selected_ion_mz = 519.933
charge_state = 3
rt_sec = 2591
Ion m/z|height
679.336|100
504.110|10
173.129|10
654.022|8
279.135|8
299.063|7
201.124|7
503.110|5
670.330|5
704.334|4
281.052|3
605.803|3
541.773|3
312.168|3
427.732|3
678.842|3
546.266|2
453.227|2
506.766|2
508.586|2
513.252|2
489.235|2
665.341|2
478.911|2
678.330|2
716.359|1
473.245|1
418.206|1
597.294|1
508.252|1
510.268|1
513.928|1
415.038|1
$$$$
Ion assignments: 418.206 -> y3; 546.266 -> y4; 704.334 -> y6; 473.245 -> y8²⁺; 541.773 -> y9²⁺; 605.803 -> y10²⁺; 679.336 -> y11²⁺; 453.227 -> y11³⁺; 201.124 -> b2; 427.732 -> b7²⁺; 506.766 -> b9²⁺; 597.294 -> y10-NH3²⁺; 670.330 -> y11-H2O²⁺; 173.129 -> a2; 513.928 -> parent-H2O³⁺
Best hit: SIFQHIQSAQS(+27.99)QR
Probability: 85%
Not ruled out: something unlisted - 15%
Chemical formula: C66H104N22O22
Explained intensity: 70%
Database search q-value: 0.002
From protein: Thyroid hormone receptor-associated protein 3 (Thrap3, Q569Z6)
Precursor neutral mass: 1556.777 Da
Residues the ladder does not order: S1-I2, I6-Q7, S8-A9, S11-R13

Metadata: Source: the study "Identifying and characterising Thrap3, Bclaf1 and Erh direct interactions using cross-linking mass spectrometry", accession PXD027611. Sample: Mus musculus. Conditions of this sample: strain: mouse embryonic stem cells; material: nuclear extract; treatment: DSSO cross-linking; extract: anti-ARID1A immunoprecipitation, high-pH reversed-phase fractionated. Digestion of the proteins employed trypsin. Recorded with CID fragmentation (instrument: Orbitrap Fusion Lumos).